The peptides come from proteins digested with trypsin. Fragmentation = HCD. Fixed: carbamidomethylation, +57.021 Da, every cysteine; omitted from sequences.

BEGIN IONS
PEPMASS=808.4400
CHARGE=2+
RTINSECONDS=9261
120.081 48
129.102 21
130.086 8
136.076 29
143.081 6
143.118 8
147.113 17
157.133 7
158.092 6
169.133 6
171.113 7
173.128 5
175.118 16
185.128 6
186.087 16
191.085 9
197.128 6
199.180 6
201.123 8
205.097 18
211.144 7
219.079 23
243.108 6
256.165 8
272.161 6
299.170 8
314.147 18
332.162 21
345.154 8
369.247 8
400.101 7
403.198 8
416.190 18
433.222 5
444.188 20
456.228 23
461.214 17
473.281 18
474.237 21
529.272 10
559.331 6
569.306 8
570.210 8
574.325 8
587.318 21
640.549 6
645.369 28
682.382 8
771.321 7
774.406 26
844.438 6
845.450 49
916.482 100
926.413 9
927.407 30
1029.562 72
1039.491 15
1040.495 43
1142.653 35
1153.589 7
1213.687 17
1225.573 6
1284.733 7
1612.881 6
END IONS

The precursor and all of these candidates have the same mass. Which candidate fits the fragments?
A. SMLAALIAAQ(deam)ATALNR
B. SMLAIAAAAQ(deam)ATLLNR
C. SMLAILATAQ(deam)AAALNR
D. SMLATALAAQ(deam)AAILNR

SMLAALIAAQ(deam)ATALNR, listed as A. Matched b and y ions by option: 16 for A, 8 for B, 8 for C and 6 for D.

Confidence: 0.99
Interpreted peaks: 175.118: y1, 473.281: y4, 574.325: y5, 645.369: y6, 774.406: y7, 845.450: y8, 916.482: y9, 1029.562: y10, 1142.653: y11, 1213.687: y12, 1284.733: y13, 219.079: b2, 332.162: b3, 403.198: b4, 474.237: b5, 587.318: b6, 158.092: y1-NH3, 456.228: b5-H2O, 569.306: b6-H2O, 191.085: a2, 143.081: AA internal, 157.133: LA-CO internal, 185.128: LA internal, 256.165: LAA internal, 299.170: ALN internal, 369.247: LAAL internal